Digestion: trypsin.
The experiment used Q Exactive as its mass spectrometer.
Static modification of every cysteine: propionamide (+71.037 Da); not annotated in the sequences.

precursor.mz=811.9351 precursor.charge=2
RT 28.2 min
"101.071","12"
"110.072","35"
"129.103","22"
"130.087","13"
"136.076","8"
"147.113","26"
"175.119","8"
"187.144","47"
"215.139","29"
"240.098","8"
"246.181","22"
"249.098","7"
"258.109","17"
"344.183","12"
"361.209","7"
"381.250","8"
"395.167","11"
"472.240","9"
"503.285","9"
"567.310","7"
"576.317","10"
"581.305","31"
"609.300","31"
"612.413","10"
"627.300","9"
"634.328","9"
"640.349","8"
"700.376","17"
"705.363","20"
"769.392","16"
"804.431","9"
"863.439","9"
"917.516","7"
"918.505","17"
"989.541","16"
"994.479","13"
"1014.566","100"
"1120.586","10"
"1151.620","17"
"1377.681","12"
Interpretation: TIEQHPLVAMQEVK (0.99)
Error: +3.6 ppm | Bond coverage: 11 of 13 | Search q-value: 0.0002 | Neutral mass: 1621.856 Da | Residues the ladder does not order: T1-I2, Q11-E12
Assignments:
147.113  y1
246.181  y2
503.285  y4
634.328  y5
705.363  y6
804.431  y7
917.516  y8
1014.566  y9
1151.620  y10
576.317  y10++
640.349  y11++
215.139  b2
344.183  b3
472.240  b4
609.300  b5
918.505  b8
989.541  b9
1120.586  b10
1377.681  b12
129.103  y1-H2O
130.087  y1-NH3
567.310  y10-H2O++
187.144  a2
581.305  a5
240.098  internal EQ-H2O
258.109  internal EQ
381.250  internal PLVA
395.167  internal EQH
101.071  imm. Q
110.072  imm. H